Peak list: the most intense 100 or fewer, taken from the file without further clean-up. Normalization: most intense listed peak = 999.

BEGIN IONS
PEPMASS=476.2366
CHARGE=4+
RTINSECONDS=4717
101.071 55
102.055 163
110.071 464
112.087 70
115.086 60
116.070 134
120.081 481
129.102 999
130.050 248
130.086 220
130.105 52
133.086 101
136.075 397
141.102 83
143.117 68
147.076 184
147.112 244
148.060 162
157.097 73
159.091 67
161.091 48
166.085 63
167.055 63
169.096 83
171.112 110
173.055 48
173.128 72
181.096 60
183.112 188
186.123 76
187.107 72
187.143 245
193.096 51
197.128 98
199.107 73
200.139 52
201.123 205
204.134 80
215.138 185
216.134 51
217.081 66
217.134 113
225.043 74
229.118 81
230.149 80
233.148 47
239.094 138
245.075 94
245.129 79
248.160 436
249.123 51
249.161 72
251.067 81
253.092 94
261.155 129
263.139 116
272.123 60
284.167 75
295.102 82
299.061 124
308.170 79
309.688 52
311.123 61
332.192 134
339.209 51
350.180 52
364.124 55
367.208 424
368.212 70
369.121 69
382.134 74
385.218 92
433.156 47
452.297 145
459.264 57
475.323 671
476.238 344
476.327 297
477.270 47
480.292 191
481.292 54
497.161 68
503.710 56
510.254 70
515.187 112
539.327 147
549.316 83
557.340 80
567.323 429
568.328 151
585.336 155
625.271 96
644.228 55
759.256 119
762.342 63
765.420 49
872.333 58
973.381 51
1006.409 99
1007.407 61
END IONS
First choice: EVRLSPTIDEHDFN(deam)TK
Confidence: almost certain, 99%
Runners-up: none
Modifications: deamidation on N14
Molecular formula: C82H128N22O30
Precursor error: +0.3 ppm
Matched intensity: 48%
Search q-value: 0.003
Source protein: Translation initiation factor IF-3 (infC, P55872)
Location: 88-103
Order not shown by the fragments: E1-V2, L4-S5, P6-I8, D9-E10, H11-D12, F13-N14
Labelled peaks: 102.055 (a(1)) | 110.071 (immonium H) | 112.087 (immonium R-NH3) | 116.070 (y(2)-NH3++) | 120.081 (immonium F) | 129.102 (y(1)-H2O) | 130.086 (y(1)-NH3) | 130.105 (y(1)-H2O 13C) | 147.112 (y(1)) | 201.123 (a(2)) | 229.118 (b(2)) | 230.149 (y(2)-H2O) | 248.160 (y(2)) | 249.161 (y(2) 13C) | 284.167 (b(5)-H2O++) | 364.124 (int DEH-H2O) | 367.208 (b(3)-H2O) | 368.212 (b(3)-H2O 13C) | 382.134 (int DEH) | 385.218 (b(3)) | 476.238 (parent++++) | 480.292 (b(4)-H2O) | 481.292 (b(4)-H2O 13C) | 497.161 (int DEHD) | 503.710 (y(8)++) | 510.254 (y(4)) | 515.187 (int HDFN(deam)) | 557.340 (a(5)) | 567.323 (b(5)-H2O) | 568.328 (b(5)-H2O 13C) | 585.336 (b(5)) | 762.342 (y(6)) | 765.420 (b(7)-H2O) | 1006.409 (y(8)) | 1007.407 (y(8) 13C)

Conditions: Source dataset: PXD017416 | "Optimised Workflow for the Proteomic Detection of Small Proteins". The sample analysed here came from Bacillus subtilis subsp. subtilis str. 168. Recorded for this sample: strain: 168 trp+; material: cells (intracellular proteins); extract: Lys-C digest; method: Q Exactive, HCD. Fragmented by HCD.